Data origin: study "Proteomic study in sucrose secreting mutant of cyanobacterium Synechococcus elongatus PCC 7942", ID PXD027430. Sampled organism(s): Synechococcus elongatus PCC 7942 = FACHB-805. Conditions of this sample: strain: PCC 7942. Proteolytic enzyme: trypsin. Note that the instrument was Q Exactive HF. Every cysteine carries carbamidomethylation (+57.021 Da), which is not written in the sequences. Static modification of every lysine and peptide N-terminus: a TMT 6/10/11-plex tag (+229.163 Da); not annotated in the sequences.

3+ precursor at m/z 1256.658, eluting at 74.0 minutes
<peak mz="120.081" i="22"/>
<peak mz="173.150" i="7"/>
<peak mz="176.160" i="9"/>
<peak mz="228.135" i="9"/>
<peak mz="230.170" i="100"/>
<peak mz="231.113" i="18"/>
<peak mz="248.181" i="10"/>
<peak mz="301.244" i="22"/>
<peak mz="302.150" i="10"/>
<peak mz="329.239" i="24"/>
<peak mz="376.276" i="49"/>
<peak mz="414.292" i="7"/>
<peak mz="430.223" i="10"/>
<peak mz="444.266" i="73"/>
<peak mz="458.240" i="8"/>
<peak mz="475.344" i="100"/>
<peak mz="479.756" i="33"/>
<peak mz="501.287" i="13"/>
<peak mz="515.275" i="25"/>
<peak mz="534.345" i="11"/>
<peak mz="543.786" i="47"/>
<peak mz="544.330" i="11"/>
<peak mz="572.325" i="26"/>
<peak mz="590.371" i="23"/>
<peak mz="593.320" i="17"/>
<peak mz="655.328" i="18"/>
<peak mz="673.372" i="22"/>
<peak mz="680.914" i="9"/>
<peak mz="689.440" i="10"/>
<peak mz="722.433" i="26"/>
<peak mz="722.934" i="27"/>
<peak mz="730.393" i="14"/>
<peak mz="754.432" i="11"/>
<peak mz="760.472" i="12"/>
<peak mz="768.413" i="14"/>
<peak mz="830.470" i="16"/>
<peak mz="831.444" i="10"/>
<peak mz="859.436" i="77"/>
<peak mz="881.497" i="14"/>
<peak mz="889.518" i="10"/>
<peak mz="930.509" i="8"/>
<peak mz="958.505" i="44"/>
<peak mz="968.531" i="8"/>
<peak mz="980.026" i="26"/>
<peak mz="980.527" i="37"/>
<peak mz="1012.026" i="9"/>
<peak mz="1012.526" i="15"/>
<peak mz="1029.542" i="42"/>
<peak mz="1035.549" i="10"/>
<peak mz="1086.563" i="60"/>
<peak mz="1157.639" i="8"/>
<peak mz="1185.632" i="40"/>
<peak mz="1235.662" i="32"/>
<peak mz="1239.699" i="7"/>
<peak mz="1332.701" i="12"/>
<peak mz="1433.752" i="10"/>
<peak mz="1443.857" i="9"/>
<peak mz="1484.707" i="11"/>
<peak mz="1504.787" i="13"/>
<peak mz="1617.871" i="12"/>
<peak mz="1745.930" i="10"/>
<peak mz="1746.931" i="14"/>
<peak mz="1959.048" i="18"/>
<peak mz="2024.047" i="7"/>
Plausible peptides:
1. VDGATGEVAGVFTAIQPSDTDM[Oxidation]GGKEAVDVK (confidence 99%)
Molecular formula: C154[13C]12H270N37[15N]3O56S
Cleavages seen: 24 of 30
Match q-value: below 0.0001
Measured neutral mass: 3766.952 Da
Order not shown by the fragments: P17-D21, G23-K25
Ions assigned: 376.28 [y1], 475.34 [y2], 590.37 [y3], 689.44 [y4], 760.47 [y5], 889.52 [y6], 680.91 [y9++], 754.43 [y10++], 1012.03 [y15++], 329.24 [b1], 444.27 [b2], 501.29 [b3], 572.33 [b4], 673.37 [b5], 730.39 [b6], 859.44 [b7], 958.51 [b8], 1029.54 [b9], 1086.56 [b10], 1185.63 [b11], 1332.70 [b12], 1433.75 [b13], 1504.79 [b14], 1617.87 [b15], 1745.93 [b16], 1443.86 [y10-CH4SO], 722.43 [y10-CH4SO++], 1959.05 [y15-CH4SO], 980.03 [y15-CH4SO++], 301.24 [a1], 544.33 [a4], 831.44 [a7], 930.51 [a8], 1157.64 [a11], 228.14 [int(VAG)], 120.08 [F immonium], 230.17 [intact tag], 722.93 [y10-CH4SO++ 13C], 980.53 [y15-CH4SO++ 13C], 1012.53 [y15++ 13C], 1746.93 [b16 13C]